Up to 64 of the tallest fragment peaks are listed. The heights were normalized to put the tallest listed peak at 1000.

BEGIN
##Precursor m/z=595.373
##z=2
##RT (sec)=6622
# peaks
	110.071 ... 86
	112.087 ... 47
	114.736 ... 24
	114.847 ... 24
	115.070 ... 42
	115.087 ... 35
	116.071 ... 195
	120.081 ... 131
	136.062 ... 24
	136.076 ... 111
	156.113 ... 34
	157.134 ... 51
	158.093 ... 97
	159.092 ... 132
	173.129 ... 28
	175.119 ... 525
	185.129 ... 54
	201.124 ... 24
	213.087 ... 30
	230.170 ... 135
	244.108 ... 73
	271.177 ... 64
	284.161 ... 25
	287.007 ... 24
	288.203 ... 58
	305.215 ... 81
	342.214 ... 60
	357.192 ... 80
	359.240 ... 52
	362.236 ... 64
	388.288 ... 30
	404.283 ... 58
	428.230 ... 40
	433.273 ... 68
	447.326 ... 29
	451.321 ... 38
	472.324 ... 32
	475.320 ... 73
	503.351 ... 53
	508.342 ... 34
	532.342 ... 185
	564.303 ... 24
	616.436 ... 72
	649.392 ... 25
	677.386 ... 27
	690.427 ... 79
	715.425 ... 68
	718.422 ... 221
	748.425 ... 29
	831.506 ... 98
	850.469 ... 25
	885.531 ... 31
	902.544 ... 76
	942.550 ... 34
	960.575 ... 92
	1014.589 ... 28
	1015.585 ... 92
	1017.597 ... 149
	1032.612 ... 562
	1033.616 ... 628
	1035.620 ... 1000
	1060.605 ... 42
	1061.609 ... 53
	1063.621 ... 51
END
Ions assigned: {"175.119": "y1 +R", "288.203": "y2 +L", "359.240": "y3 +A", "472.324": "y4 +L", "715.425": "y6 +GW", "362.236": "b1 +[TMTpro]-G", "475.320": "b2 +I", "532.342": "b3 +G", "718.422": "b4 +W", "831.506": "b5 +L", "902.544": "b6 +A", "158.093": "y1-17", "271.177": "y2-17", "342.214": "y3-17", "447.326": "a2", "690.427": "a4", "357.192": "int(IGW)", "428.230": "int(GWLA)", "112.087": "R-17 immonium", "159.092": "W immonium", "305.215": "cleaved tag"}
Suggested sequence: [TMTpro]-GIGWLALR (0.99)
Modified residues: a TMTpro tag on the N-terminus | Elemental formula: C50[13C]7H93N13[15N]2O12 | Calculated mass: 1188.7304 Da | Intensity explained: 33% | Backbone bonds with an ion: 7 of 7 | Precursor neutral mass: 1188.731 Da | Residues whose order the peaks leave open: none

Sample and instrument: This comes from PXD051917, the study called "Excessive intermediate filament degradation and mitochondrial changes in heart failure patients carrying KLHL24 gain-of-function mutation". This one is from Homo sapiens. The digesting enzyme was trypsin. Data were collected with HCD fragmentation on Orbitrap Exploris 480.